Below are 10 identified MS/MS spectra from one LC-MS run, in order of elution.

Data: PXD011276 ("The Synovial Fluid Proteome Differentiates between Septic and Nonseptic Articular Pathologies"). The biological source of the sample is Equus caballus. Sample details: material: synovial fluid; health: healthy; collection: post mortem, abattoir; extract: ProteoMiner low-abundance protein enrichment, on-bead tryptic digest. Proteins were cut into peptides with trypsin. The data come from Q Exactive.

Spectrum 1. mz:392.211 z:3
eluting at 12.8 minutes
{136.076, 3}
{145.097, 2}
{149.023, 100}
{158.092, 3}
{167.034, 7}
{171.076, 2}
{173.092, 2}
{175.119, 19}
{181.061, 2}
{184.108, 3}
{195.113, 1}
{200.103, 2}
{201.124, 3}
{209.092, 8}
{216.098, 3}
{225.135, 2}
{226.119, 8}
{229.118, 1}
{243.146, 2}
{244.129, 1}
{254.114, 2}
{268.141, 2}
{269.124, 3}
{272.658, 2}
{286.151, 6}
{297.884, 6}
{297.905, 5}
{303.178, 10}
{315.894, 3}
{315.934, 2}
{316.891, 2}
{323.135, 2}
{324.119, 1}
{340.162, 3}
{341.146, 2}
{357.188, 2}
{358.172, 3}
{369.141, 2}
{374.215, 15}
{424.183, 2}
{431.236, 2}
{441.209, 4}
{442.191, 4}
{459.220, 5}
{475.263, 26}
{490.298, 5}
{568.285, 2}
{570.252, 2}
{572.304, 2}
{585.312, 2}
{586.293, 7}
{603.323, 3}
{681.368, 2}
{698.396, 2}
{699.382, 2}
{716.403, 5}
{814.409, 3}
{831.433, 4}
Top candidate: TNKDLQTAQR, 99%
Peaks accounted for: 158.092 (y1-NH3); 175.119 (y1); 216.098 (b2); 286.151 (y2-NH3); 303.178 (y2); 357.188 (y3-NH3); 358.172 (int(NKD)); 374.215 (y3); 441.209 (b4-H2O); 442.191 (b4-NH3); 459.220 (b4); 475.263 (y4); 572.304 (b5); 585.312 (y5-H2O); 586.293 (y5-NH3); 603.323 (y5); 698.396 (y6-H2O); 699.382 (y6-NH3); 716.403 (y6); 814.409 (y7-NH3); 831.433 (y7)

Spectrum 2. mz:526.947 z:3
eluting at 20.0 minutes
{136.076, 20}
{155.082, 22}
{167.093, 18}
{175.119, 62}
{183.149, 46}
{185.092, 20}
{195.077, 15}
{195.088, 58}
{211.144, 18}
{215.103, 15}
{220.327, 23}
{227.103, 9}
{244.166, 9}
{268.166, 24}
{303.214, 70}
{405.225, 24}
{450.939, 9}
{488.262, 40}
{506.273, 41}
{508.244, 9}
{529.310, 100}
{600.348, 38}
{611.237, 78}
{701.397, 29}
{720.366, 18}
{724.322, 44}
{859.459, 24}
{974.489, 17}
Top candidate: HGPLTVDGTTAPEKR, 99%
Peaks accounted for: 155.082 (int(GP)); 167.093 (a2); 175.119 (y1); 183.149 (int(PL-CO)); 195.088 (b2); 211.144 (int(PL)); 215.103 (int(VD)); 227.103 (int(PE)); 268.166 (int(GPL)); 303.214 (y2); 405.225 (b4); 488.262 (b5-H2O); 506.273 (b5); 529.310 (y4); 600.348 (y5); 701.397 (y6); 720.366 (b7); 859.459 (y8); 974.489 (y9)

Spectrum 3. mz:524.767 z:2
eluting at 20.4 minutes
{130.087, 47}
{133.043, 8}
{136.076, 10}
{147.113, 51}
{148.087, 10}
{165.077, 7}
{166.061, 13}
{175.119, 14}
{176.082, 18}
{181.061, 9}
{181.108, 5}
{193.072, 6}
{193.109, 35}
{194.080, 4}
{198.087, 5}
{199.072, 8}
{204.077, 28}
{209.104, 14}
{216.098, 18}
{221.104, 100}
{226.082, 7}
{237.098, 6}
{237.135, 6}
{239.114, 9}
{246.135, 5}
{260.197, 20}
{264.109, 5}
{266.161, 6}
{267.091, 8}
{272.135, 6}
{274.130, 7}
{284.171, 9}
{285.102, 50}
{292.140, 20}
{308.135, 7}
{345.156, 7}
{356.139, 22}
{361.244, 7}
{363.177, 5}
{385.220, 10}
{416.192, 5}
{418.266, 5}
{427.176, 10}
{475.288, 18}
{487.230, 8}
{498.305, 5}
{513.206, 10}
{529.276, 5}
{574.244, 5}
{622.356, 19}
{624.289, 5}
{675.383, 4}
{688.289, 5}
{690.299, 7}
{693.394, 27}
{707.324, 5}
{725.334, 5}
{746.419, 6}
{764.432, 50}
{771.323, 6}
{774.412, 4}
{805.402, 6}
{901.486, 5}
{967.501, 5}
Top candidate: M[Oxidation]HAAFGGTLK, 99%
Peaks accounted for: 130.087 (y1-NH3); 147.113 (y1); 181.108 (int(HA-CO)); 198.087 (int(GGT-H2O)); 209.104 (int(HA)); 216.098 (int(GGT)); 221.104 (b2-CH4SO); 260.197 (y2); 267.091 (b2-H2O); 285.102 (b2); 292.140 (b3-CH4SO); 356.139 (b3); 361.244 (y3); 363.177 (b4-CH4SO); 418.266 (y4); 427.176 (b4); 475.288 (y5); 574.244 (b5); 622.356 (y6); 624.289 (b7-CH4SO); 675.383 (y7-H2O); 688.289 (b7); 693.394 (y7); 725.334 (b8-CH4SO); 746.419 (y8-H2O); 764.432 (y8); 771.323 (b8-H2O); 901.486 (y9)

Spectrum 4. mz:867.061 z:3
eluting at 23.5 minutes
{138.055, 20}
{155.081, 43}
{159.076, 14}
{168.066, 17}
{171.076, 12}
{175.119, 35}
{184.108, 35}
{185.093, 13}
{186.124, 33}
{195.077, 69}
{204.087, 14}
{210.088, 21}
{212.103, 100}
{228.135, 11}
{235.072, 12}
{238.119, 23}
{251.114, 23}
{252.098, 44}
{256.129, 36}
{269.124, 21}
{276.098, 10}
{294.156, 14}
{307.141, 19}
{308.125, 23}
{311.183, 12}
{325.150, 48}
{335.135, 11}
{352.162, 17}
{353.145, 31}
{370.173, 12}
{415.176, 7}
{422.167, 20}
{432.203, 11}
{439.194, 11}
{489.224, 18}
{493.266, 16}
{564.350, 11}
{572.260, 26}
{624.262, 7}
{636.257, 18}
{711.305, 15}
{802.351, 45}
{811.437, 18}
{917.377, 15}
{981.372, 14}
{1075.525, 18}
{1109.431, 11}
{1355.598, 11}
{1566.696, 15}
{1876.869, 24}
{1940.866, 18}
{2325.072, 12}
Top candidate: NPGTSTTPGRPNPGGVQDTEM[Oxidation]GPC[Carbamidomethyl]R, 90%
Peaks accounted for: 155.081 (int(PG)); 159.076 (int(GT)); 175.119 (y1); 184.108 (a2); 195.077 (b2-NH3); 212.103 (b2); 228.135 (int(VQ)); 238.119 (int(PGT-H2O)); 251.114 (b3-H2O); 252.098 (b3-NH3); 256.129 (int(PGT)); 269.124 (b3); 311.183 (int(PGR)); 352.162 (b4-H2O); 353.145 (b4-NH3); 370.173 (b4); 415.176 (y3-NH3); 432.203 (y3); 439.194 (b5-H2O); 489.224 (y4); 572.260 (y5-CH4SO); 624.262 (y11-H2O++); 636.257 (y5); 802.351 (y7-CH4SO); 917.377 (y8-CH4SO); 981.372 (y8); 1109.431 (y9); 1355.598 (y13-CH4SO); 1566.696 (y15-CH4SO); 1876.869 (y18-CH4SO); 1940.866 (y18)

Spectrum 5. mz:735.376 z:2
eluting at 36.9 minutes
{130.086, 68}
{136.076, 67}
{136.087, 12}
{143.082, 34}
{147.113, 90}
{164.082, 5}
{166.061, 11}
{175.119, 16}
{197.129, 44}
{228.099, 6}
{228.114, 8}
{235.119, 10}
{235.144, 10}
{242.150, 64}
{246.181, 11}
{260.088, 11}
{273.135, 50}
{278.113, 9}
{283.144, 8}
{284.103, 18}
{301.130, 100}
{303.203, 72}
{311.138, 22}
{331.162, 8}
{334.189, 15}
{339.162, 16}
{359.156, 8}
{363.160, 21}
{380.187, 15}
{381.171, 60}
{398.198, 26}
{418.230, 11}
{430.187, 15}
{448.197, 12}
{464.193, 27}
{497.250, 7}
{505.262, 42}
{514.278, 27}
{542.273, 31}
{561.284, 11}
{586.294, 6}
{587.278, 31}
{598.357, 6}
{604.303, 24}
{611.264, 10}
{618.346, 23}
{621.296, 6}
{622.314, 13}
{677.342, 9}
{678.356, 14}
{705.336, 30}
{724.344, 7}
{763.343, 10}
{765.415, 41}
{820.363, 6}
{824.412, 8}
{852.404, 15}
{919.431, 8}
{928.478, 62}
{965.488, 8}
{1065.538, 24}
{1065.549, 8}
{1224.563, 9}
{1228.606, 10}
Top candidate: AAVYHYFISDGVK, 99%
Peaks accounted for: 130.086 (y1-NH3); 136.076 (Imm-Y); 143.082 (b2); 147.113 (y1); 242.150 (b3); 246.181 (y2); 260.088 (int(SDG)); 273.135 (int(YH-CO)); 283.144 (int(YF-CO)); 301.130 (int(YH)); 303.203 (y3); 311.138 (int(YF)); 359.156 (int(SDGV)); 418.230 (y4); 448.197 (int(HYF)); 464.193 (int(YHY)); 505.262 (y5); 514.278 (a5); 542.273 (b5); 561.284 (int(HYFI)); 611.264 (int(YHYF)); 618.346 (y6); 677.342 (a6); 705.336 (b6); 765.415 (y7); 824.412 (a7); 852.404 (b7); 928.478 (y8); 965.488 (b8); 1065.538 (y9); 1224.563 (b11); 1228.606 (y10)

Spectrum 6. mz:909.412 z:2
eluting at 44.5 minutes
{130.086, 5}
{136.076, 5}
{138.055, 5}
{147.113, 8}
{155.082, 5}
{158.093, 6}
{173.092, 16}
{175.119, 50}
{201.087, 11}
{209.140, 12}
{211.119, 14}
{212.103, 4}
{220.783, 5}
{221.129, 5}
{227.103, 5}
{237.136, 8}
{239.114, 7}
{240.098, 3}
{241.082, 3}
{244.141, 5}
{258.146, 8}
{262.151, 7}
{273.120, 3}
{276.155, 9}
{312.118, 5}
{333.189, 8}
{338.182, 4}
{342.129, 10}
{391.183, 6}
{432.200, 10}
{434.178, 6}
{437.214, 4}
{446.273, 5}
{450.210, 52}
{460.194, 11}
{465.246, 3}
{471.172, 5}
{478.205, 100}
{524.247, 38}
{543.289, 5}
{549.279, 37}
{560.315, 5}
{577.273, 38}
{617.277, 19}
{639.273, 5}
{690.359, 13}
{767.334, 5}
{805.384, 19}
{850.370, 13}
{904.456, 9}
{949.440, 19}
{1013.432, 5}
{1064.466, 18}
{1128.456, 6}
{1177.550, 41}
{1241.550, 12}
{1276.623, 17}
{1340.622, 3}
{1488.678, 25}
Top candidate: [Gln->pyro-Glu]-QQTHVLDVM[Oxidation]QDSFDR, 99%
Peaks accounted for: 158.093 (y1-NH3); 175.119 (y1); 209.140 (int(HV-CO)); 211.119 (int(TH-CO)); 212.103 (a2); 237.136 (int(HV)); 239.114 (int(TH)); 240.098 (b2); 273.120 (y2-NH3); 338.182 (int(THV)); 437.214 (y3); 450.210 (a4); 460.194 (b4-H2O); 465.246 (int(HVLD)); 478.205 (b4); 524.247 (y4); 549.279 (a5); 577.273 (b5); 639.273 (y5); 690.359 (b6); 767.334 (y6); 805.384 (b7); 850.370 (y7-CH4SO); 904.456 (b8); 949.440 (y8-CH4SO); 1013.432 (y8); 1064.466 (y9-CH4SO); 1128.456 (y9); 1177.550 (y10-CH4SO); 1241.550 (y10); 1276.623 (y11-CH4SO); 1340.622 (y11)

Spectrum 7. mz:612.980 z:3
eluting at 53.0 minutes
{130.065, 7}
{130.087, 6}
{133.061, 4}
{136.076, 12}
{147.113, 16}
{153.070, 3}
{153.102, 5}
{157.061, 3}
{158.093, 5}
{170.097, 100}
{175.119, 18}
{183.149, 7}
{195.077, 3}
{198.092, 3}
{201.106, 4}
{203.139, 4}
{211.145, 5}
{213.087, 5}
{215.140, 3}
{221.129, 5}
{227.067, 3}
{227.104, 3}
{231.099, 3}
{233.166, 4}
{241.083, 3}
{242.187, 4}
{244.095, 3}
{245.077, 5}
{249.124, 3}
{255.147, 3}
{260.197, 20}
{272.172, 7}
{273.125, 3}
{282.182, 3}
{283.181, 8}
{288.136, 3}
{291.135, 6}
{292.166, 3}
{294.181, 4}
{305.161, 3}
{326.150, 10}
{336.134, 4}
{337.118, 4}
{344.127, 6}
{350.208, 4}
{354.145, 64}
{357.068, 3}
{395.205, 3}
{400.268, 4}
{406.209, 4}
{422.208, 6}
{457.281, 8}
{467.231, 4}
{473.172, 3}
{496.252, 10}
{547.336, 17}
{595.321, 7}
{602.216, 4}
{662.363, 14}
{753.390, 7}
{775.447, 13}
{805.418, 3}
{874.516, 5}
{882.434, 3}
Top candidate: LPMDEETFVIDFKPR, 99%
Peaks accounted for: 158.093 (y1-NH3); 175.119 (y1); 183.149 (a2); 211.145 (b2); 255.147 (y2-NH3); 272.172 (y2); 400.268 (y3); 547.336 (y4); 662.363 (y5); 775.447 (y6); 874.516 (y7)

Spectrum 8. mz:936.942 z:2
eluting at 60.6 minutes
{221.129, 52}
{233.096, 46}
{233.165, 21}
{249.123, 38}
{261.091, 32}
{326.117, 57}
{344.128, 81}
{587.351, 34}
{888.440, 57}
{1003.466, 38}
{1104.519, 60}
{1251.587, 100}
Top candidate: EMTFIFTDGEDEVLAR, 90%
Peaks accounted for: 221.129 (int(TF-CO)); 233.096 (a2); 249.123 (int(TF)); 261.091 (b2); 344.128 (b3-H2O); 587.351 (y5); 888.440 (y8); 1003.466 (y9); 1104.519 (y10); 1251.587 (y11)

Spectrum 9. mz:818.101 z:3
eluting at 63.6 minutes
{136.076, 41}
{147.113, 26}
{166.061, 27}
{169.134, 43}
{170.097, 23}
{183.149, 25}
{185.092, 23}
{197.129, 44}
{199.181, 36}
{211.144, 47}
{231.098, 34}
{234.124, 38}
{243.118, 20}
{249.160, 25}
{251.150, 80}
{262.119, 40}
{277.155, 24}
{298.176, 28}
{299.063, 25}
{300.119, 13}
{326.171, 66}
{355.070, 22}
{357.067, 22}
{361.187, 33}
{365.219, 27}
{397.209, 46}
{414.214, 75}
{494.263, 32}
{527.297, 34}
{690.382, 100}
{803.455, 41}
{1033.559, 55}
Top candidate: IHYLYLQNNFITELPVEAFK, 90%
Peaks accounted for: 136.076 (Imm-Y); 147.113 (y1); 169.134 (int(PV-CO)); 183.149 (int(LP-CO)); 197.129 (int(PV)); 211.144 (int(LP)); 231.098 (int(TE)); 234.124 (int(NF-CO)); 251.150 (b2); 262.119 (int(NF)); 277.155 (y2-NH3); 326.171 (int(PVE)); 365.219 (y3); 397.209 (int(PVEA)); 414.214 (b3); 494.263 (y4); 527.297 (b4); 690.382 (y6); 1033.559 (y9)

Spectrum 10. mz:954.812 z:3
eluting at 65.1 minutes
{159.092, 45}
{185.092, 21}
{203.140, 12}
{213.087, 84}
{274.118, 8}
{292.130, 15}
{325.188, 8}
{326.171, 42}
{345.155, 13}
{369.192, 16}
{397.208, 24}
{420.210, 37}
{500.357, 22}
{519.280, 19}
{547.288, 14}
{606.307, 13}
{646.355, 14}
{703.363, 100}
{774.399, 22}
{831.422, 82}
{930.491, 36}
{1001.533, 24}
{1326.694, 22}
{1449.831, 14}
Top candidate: FGSALAVLDFNQDGTPDLAVGAPSVGSEK, 90%
Peaks accounted for: 185.092 (int(PS)); 213.087 (int(PD)); 274.118 (b3-H2O); 292.130 (b3); 325.188 (int(VGAP)); 326.171 (int(PDL)); 345.155 (b4-H2O); 397.208 (int(PDLA)); 420.210 (y4); 519.280 (y5); 547.288 (b6); 606.307 (y6); 646.355 (b7); 703.363 (y7); 774.399 (y8); 831.422 (y9); 930.491 (y10); 1001.533 (y11); 1326.694 (y14)